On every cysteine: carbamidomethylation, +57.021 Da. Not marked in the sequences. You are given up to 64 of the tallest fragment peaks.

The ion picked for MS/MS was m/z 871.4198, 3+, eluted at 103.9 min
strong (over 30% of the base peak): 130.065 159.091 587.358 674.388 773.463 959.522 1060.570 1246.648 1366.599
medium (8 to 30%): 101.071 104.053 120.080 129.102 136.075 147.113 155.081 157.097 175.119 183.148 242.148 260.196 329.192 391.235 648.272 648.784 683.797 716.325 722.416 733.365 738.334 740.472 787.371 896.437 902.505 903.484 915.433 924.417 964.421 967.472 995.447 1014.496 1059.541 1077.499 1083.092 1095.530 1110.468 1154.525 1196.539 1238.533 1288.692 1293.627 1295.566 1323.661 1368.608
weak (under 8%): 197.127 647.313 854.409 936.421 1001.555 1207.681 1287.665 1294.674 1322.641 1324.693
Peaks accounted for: {"immonium Q": 101.071, "immonium M": 104.053, "a2": 129.102, "y1": 147.113, "b2": 157.097, "immonium W": 159.091, "internal PV": 197.127, "y2": 260.196, "y6-NH3++": 329.192, "y3": 391.235, "y5": 587.358, "b12++": 648.272, "y6": 674.388, "b13++": 683.797, "b7": 738.334, "y7": 773.463, "y8": 902.505, "b8": 924.417, "y9": 959.522, "b9": 995.447, "y10": 1060.570, "b10": 1110.468, "b11": 1238.533, "y11": 1246.648, "b12": 1295.566, "b13": 1366.599}
Potential peptides:
  VGAQNMHWADQGAWTGEVSPVMLK (prob. 99%)
Intensity explained: 62% | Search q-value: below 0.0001 | Neutral mass: 2611.238 Da | Order taken from the database: V1-G2, A3-H7, P20-V21

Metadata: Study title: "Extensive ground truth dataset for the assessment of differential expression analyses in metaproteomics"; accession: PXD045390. For digestion, trypsin was used. How were the spectra acquired? On Orbitrap Exploris 480, using HCD.